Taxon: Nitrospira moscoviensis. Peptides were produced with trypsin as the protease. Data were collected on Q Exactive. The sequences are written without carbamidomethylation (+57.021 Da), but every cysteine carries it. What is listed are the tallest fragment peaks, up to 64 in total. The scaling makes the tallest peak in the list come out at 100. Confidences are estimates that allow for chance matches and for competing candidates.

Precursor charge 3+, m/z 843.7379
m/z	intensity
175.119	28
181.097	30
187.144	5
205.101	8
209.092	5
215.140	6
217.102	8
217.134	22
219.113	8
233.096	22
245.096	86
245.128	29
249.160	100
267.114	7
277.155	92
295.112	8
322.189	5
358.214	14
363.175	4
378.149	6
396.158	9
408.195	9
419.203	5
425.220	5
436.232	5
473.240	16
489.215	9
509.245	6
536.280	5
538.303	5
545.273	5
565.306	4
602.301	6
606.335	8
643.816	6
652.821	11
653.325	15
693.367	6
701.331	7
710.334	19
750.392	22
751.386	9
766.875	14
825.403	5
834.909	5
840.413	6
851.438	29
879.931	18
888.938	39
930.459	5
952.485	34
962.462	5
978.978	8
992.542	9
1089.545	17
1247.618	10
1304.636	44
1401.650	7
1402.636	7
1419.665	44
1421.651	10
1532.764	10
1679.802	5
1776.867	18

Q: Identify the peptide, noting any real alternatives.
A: LYMTPM(+15.99)PFLN(+0.98)GGTHTTGSGLNFR 99%

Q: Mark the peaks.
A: 175.12 y1 | 322.19 y2 | 436.23 y3 | 606.34 y5 | 693.37 y6 | 750.39 y7 | 851.44 y8 | 952.49 y9 | 1089.55 y10 | 545.27 y10(2+) | 1247.62 y12 | 1304.64 y13 | 652.82 y13(2+) | 1419.67 y14 | 710.33 y14(2+) | 1532.76 y15 | 766.88 y15(2+) | 1679.80 y16 | 840.41 y16(2+) | 1776.87 y17 | 888.94 y17(2+) | 962.46 y18(2+) | 277.16 b2 | 408.20 b3 | 509.25 b4 | 419.20 y3-NH3 | 643.82 y13-H2O(2+) | 1401.65 y14-H2O | 1402.64 y14-NH3 | 701.33 y14-H2O(2+) | 879.93 y17-H2O(2+) | 930.46 y18-CH4SO(2+) | 249.16 a2 | 205.10 int. MT-CO | 217.10 int. PM(+15.99)-CO | 217.13 int. PF-CO | 233.10 int. MT | 245.10 int. PM(+15.99) | 245.13 int. PF | 267.11 int. YM-CO | 295.11 int. YM | 358.21 int. PFL | 378.15 int. YMT-H2O | 396.16 int. YMT | 473.24 int. PFLN(+0.98) | 489.22 int. PM(+15.99)PF | 602.30 int. PM(+15.99)PFL | 653.33 y13(2+) M+1

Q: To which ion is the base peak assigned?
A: That peak, m/z 249.160, is a2: the first 2 residues (LY), charge 1+, minus CO.

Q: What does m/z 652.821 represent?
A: At m/z 652.821 the ion is y13(2+), which denotes the last 13 residues (GGTHTTGSGLNFR), charge 2+.

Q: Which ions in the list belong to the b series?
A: b2, b3 and b4.